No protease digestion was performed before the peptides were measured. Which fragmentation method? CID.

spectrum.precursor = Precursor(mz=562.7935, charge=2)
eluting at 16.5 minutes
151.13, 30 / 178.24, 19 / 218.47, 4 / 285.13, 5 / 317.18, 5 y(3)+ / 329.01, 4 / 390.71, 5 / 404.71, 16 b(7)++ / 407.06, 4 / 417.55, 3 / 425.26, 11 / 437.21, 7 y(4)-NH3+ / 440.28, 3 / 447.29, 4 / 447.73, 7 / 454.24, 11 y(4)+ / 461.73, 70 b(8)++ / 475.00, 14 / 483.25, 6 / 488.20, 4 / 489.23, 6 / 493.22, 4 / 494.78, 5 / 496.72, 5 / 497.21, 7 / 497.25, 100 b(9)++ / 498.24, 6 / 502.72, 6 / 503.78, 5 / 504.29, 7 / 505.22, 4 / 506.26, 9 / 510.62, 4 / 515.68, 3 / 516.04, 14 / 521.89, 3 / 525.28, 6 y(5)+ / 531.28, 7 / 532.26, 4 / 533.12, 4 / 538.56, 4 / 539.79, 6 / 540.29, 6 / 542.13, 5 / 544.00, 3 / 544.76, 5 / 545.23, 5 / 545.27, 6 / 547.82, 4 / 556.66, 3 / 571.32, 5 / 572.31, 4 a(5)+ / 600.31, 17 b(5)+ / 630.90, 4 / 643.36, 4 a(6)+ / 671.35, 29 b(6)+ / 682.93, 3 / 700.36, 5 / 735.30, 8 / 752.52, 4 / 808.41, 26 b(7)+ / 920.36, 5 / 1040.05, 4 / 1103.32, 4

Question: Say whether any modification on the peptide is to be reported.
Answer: None.

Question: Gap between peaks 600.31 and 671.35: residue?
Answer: Gap 71.04: alanine (A), residue mass 71.04.

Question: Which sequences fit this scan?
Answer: TRENVAHNAL - confident

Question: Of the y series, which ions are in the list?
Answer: y3, y4 and y5.

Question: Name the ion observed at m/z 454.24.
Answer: The peak at m/z 454.24 belongs to y(4)+, i.e. the last 4 residues (HNAL), charge 1+.

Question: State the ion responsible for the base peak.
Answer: m/z 497.25 is b(9)++: the first 9 residues (TRENVAHNA), charge 2+.

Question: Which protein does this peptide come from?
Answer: Zinc finger protein 197 (ZNF197, O14709), residues 2 to 11.